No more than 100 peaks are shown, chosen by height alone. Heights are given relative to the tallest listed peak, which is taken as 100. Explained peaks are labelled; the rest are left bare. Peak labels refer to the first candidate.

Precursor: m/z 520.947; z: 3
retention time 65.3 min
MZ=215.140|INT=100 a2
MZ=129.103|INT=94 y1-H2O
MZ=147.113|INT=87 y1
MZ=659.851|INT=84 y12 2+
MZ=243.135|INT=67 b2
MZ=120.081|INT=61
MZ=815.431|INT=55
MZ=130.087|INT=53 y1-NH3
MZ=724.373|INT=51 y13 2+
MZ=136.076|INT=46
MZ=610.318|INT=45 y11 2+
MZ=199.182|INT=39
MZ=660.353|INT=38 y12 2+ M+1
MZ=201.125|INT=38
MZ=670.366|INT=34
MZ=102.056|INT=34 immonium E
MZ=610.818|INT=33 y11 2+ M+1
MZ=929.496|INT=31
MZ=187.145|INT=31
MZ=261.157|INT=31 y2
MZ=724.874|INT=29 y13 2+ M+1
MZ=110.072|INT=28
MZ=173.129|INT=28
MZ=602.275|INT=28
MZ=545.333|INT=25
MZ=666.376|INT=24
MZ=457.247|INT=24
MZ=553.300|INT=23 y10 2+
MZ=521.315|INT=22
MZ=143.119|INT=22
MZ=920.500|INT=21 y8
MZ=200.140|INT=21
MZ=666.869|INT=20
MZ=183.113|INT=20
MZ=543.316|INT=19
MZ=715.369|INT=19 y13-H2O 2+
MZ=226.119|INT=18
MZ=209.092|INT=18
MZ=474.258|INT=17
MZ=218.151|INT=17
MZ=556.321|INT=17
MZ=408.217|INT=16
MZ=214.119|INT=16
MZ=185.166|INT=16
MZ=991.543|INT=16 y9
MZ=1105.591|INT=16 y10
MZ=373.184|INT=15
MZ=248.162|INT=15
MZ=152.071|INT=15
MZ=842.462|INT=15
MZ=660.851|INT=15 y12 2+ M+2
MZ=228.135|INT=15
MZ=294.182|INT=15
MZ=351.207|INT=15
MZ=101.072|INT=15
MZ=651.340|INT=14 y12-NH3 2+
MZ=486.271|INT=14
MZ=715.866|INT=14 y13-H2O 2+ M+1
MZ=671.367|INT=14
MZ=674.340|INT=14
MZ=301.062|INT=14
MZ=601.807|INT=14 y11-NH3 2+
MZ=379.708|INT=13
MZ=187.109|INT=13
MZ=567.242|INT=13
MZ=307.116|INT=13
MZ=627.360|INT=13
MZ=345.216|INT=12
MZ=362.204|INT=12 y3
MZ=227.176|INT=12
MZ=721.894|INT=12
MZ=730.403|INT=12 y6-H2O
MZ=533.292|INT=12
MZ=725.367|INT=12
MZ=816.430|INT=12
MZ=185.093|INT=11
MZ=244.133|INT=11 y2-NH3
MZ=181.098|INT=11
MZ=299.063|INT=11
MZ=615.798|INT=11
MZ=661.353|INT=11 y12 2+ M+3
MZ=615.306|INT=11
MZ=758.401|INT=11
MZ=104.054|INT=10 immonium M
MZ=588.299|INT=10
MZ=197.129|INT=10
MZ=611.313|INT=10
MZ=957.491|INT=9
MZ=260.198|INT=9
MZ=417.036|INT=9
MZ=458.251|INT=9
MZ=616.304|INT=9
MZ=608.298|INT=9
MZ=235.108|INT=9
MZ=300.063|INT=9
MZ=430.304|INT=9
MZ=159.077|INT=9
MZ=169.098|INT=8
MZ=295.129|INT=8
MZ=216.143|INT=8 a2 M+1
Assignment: IEVNNATARVMTNK (prob. 0.99)
Modifications: none | Theoretical neutral mass: 1559.8090 Da | Bond coverage: 9 of 13 | Residues whose order the peaks leave open: T7-M11

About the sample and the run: Species sampled: Homo sapiens. Sample conditions: method: Q Exactive, LC-MS/MS. Cleaved with trypsin. MS2 fragmentation method: HCD.